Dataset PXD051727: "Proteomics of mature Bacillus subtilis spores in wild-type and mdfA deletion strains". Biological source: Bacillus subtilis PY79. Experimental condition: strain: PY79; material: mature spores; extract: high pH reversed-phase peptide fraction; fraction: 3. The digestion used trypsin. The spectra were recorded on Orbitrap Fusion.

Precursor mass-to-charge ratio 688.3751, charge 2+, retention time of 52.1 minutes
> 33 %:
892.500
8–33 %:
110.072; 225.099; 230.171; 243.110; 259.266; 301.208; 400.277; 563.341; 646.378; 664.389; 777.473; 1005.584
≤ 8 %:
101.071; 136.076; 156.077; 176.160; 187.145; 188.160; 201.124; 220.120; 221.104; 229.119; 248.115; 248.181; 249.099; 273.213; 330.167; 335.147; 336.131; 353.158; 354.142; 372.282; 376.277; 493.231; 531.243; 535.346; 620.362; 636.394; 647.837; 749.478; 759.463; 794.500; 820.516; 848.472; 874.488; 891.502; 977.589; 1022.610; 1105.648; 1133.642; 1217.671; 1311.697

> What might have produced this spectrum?
[+229.1629]-AVYTIDIQHS
Chance of being right: 99%

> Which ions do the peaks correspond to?
243.11 is y2 +HS, 301.21 is b1 +[+229.1629]-A, 400.28 is b2 +V, 563.34 is b3 +Y, 664.39 is b4 +T, 777.47 is b5 +I, 892.50 is b6 +D, 1005.58 is b7 +I, 1133.64 is b8 +Q, 225.10 is y2-H2O, 353.16 is y3-H2O, 354.14 is y3-NH3, 646.38 is b4-H2O, 759.46 is b5-H2O, 874.49 is b6-H2O, 273.21 is a1, 372.28 is a2, 535.35 is a3, 636.39 is a4, 749.48 is a5, 977.59 is a7, 1105.65 is a8, 201.12 is internal ID-CO, 229.12 is internal ID, 330.17 is internal TID, 493.23 is internal YTID, 101.07 is imm. Q, 110.07 is imm. H, 136.08 is imm. Y, 230.17 is whole tag